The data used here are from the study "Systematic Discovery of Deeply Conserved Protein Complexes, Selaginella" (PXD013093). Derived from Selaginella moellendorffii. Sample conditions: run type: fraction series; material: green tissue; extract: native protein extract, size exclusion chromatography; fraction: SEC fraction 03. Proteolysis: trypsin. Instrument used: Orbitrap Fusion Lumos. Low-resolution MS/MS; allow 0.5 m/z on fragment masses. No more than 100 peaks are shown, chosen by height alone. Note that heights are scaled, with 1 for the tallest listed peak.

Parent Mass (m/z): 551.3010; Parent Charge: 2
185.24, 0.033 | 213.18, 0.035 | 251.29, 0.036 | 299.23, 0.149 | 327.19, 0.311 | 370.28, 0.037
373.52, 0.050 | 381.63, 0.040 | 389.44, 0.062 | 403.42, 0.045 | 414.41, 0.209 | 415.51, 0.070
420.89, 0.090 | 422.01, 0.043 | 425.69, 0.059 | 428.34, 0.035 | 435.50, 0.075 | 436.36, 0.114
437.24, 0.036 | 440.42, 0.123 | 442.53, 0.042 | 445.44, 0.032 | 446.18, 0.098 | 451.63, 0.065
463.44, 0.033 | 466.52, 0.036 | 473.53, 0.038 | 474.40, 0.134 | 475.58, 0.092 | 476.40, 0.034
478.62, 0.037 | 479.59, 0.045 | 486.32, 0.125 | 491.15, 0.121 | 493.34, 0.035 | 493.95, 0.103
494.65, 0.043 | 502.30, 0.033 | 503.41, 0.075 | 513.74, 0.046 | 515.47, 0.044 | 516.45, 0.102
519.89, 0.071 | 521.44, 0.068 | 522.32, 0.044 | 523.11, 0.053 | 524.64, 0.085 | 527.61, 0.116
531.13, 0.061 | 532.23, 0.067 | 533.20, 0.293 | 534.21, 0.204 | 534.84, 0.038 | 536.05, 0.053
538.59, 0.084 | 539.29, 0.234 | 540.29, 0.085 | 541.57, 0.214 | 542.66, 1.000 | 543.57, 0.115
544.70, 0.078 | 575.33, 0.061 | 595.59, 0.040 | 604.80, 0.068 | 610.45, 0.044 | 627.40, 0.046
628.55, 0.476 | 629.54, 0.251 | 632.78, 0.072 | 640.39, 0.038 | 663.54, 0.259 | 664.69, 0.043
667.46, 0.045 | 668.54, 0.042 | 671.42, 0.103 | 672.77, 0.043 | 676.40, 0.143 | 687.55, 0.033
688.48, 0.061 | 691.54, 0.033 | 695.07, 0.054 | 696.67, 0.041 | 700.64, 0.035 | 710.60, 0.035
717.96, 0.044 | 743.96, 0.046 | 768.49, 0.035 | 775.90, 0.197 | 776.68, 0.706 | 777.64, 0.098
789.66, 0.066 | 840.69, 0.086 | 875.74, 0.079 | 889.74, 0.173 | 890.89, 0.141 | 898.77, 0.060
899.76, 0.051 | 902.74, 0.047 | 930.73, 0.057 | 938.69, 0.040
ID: DPNFTLPIGK - near certain
Monoisotopic mass: 1100.5866 Da | Error: +0.8 ppm | Matched intensity: 34% | Backbone bonds with an ion: 7 of 9 | Precursor neutral mass: 1100.587 Da | Order not fixed by the main ion series: P7-I8, G9-K10
Annotated peaks: 542.66 [prec-H2O++], 628.55 [y6], 327.19 [b3], 629.54 [y6 isotope], 414.41 [y4], 889.74 [y8], 299.23 [a3], 474.40 [b4], 527.61 [y5], 671.42 [b6-NH3], 493.95 [y9++], 415.51 [y4 isotope], 575.33 [b5], 688.48 [b6], 898.77 [b8], 938.69 [b9-NH3], 213.18 [b2], 768.49 [b7-NH3], 185.24 [a2]